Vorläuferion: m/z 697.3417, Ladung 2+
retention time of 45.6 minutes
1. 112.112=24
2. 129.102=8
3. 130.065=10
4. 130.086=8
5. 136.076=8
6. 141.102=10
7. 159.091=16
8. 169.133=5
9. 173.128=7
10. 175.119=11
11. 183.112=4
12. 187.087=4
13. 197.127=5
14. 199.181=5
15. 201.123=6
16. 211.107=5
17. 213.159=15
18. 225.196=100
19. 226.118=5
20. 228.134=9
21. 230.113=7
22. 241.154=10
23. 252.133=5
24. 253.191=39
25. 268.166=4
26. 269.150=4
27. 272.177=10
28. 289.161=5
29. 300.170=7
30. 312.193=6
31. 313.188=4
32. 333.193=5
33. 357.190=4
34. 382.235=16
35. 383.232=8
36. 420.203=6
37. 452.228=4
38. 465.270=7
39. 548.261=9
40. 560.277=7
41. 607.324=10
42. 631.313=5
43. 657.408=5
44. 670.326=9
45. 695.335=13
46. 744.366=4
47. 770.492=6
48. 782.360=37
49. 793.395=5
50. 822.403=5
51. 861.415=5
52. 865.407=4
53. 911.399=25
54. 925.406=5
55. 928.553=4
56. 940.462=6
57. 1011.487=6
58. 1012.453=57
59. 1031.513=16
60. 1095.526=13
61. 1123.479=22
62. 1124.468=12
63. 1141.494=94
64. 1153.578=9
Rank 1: [Delta:H(2)C(2)]-LLETESFQMNR (prob. 0.65)
Neutral mass: 1392.669 Da
What each peak is:
175.119 y1
289.161 y2
420.203 y3
548.261 y4
695.335 y5
782.360 y6
911.399 y7
1012.453 y8
1141.494 y9
253.191 b2
382.235 b3
1123.479 y9-H2O
1124.468 y9-NH3
465.270 b4-H2O
112.112 a1
225.196 a2

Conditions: Proteins were digested with trypsin. MS/MS on Orbitrap Fusion Lumos, fragmentation by HCD.